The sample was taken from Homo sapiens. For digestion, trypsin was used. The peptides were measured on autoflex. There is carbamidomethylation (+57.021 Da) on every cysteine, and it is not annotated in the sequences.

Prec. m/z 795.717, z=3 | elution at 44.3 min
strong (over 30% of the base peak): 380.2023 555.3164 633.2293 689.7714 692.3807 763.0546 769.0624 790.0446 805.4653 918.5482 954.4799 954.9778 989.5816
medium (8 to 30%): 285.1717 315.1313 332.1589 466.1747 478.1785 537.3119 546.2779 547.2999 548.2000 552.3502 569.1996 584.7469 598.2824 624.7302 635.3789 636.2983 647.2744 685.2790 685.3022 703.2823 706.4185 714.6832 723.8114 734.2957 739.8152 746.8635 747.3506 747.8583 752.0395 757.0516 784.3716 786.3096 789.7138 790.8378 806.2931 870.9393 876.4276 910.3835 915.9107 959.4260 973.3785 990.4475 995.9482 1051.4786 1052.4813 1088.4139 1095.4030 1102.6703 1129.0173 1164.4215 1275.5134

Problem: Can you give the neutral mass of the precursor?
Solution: Computed: 2384.129 Da. Method: (m/z − 1.00728) × 3.

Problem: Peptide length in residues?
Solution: 22 residues in total.

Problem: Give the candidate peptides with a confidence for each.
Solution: RGPS[Phospho]PACSDSSTLALIHSALHK
P(correct): 99%

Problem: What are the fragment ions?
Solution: {"555.3164": "y5+", "692.3807": "y6+", "805.4653": "y7+", "918.5482": "y8+", "989.5816": "y9+", "1102.6703": "y10+", "954.4799": "y18++", "478.1785": "b4+", "806.2931": "b7+", "548.2000": "b10++", "734.2957": "b14++", "790.8378": "b15++", "915.9107": "b17++", "959.4260": "b18++", "1051.4786": "b20++", "537.3119": "y5-H2O+", "380.2023": "b4-H3PO4+", "910.3835": "b9-H3PO4+", "633.2293": "b12-H2O++", "689.7714": "b13-H2O++", "685.3022": "b14-H3PO4++", "763.0546": "prec-H3PO4+++", "789.7138": "prec-H2O+++", "790.0446": "prec-NH3+++", "954.9778": "y18++ iso1"}